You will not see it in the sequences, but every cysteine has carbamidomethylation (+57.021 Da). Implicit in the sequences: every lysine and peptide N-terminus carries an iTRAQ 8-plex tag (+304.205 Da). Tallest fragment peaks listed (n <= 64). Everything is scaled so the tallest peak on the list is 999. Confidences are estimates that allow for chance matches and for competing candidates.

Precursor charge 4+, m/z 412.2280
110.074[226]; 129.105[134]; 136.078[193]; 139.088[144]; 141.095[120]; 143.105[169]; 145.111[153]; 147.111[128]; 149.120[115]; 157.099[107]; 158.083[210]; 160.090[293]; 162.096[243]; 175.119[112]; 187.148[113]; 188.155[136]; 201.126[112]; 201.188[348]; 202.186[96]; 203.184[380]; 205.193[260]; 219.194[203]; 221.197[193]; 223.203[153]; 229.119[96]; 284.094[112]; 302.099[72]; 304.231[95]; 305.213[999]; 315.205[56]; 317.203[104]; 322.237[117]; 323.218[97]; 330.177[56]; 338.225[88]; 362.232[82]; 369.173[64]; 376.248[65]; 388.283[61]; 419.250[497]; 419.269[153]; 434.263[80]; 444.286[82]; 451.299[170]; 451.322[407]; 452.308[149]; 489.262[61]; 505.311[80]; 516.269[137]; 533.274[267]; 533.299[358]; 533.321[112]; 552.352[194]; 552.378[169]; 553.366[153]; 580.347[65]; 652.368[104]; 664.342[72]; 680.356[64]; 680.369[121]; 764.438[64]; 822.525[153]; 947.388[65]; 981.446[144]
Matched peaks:
y1 451.322
b1 419.250
b2 533.299
b3 680.369
b6 981.446
b2-NH3 516.269
a2 505.311
a3 652.368
tag ion 305.213
Peptide call: NNFEGDITK (confidence 99%)
Calculated monoisotopic mass: 1644.8933 Da
Precursor mass error: -6.3 ppm
Share of listed intensity explained: 27%
Bonds covered: 5 of 8
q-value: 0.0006
Observed mass: 1644.883 Da
Order not shown by the fragments: E4-D6, I7-T8

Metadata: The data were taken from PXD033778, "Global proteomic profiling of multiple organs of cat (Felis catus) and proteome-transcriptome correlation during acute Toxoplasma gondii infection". Sampled organism(s): Felis catus. Recorded for this sample: time: 7 days post-infection. Protease for the digest: trypsin. Acquired on TripleTOF 5600.